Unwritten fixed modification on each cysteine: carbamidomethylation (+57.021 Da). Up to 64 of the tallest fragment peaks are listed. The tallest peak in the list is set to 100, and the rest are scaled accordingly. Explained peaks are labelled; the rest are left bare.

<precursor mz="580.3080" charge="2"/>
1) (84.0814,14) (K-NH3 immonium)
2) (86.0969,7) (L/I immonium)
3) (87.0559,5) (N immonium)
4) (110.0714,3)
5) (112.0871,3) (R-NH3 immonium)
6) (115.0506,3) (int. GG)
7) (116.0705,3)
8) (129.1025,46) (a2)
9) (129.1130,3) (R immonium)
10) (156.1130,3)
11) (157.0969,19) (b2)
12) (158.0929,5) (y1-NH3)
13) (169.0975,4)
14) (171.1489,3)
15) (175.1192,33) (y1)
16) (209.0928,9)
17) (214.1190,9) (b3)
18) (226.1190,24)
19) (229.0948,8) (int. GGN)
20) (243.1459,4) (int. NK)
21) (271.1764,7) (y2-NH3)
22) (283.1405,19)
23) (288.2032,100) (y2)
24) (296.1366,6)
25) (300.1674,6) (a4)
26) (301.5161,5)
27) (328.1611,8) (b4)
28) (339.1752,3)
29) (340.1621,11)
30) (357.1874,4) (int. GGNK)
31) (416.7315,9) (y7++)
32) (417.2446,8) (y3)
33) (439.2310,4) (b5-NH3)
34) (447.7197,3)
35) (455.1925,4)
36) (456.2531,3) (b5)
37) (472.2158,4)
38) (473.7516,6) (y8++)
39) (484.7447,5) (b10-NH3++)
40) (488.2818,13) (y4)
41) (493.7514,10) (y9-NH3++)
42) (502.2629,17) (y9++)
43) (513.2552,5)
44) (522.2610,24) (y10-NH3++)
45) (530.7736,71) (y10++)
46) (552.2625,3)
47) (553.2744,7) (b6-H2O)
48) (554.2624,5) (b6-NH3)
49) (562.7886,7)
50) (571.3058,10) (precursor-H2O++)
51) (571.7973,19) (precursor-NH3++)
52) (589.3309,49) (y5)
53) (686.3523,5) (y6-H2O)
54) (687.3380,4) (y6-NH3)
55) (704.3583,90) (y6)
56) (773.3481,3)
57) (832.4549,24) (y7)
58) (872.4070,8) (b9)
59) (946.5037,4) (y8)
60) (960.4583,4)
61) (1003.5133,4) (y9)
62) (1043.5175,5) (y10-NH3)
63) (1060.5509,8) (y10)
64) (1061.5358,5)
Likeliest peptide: VGGNKDTAEIR
Match confidence: 99%
Modifications: none | Molecular formula: C47H82N16O18 | Theoretical neutral mass: 1158.5993 Da | Precursor error: +1.9 ppm | Cleavages seen: 10 of 10 | Precursor neutral mass: 1158.601 Da | Residues whose order the peaks leave open: none

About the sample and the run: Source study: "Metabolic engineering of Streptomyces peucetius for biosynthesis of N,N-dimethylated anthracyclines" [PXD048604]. Source organism: Streptomyces peucetius subsp. caesius. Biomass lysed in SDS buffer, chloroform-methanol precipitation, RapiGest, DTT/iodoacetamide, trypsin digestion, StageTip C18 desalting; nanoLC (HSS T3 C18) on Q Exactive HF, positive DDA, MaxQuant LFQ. For digestion, trypsin was used. Instrument used: Q Exactive HF. Fragmentation used: HCD.